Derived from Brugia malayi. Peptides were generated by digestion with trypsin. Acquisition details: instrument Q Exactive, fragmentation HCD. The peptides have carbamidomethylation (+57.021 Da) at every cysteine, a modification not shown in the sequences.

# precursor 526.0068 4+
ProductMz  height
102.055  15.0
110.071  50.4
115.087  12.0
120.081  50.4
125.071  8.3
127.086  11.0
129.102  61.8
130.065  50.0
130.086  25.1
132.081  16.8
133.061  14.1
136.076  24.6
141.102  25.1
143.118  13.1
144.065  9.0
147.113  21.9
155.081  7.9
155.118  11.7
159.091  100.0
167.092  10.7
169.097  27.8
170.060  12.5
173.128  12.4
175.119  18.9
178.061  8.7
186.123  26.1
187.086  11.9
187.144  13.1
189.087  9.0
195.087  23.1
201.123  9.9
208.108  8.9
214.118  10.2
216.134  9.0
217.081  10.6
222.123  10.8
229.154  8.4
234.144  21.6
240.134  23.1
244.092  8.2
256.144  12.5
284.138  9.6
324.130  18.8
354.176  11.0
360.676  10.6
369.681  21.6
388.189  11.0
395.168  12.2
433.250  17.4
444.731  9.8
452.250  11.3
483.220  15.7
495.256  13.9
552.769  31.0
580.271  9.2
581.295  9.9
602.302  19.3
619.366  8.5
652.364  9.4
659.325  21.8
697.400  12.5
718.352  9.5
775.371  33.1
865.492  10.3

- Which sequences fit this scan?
  EKNEPWNVDTIGHEAFSK
Assignment confidence: secure

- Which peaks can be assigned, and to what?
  [(159.09, "immonium W"), (129.10, "y1-H2O+"), (110.07, "immonium H"), (120.08, "immonium F"), (775.37, "y7+"), (552.77, "y10++"), (186.12, "internal-NV-CO"), (130.09, "y1-NH3+"), (240.13, "b2-H2O+"), (195.09, "internal-GH"), (147.11, "y1+"), (659.33, "y12++"), (234.14, "y2+"), (602.30, "y11++"), (324.13, "internal-GHE"), (483.22, "b4-H2O+"), (102.06, "a1+"), (495.26, "y9++"), (256.14, "internal-PW-CO"), (395.17, "internal-GHEA"), (452.25, "y4+"), (354.18, "b3-H2O+"), (388.19, "y7++"), (167.09, "internal-GH-CO"), (217.08, "internal-DT"), (214.12, "internal-NV"), (581.30, "y5+"), (444.73, "y8++"), (284.14, "internal-PW"), (718.35, "y6+"), (580.27, "b5-H2O+"), (216.13, "y2-H2O+"), (189.09, "internal-DT-CO"), (244.09, "internal-NE")]

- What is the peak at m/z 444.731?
  The peak at m/z 444.731 is y8++: the last 8 residues (IGHEAFSK), charge 2+.

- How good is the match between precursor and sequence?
  The theoretical value, m/z 526.0051, yields a relative error of +3.3 ppm.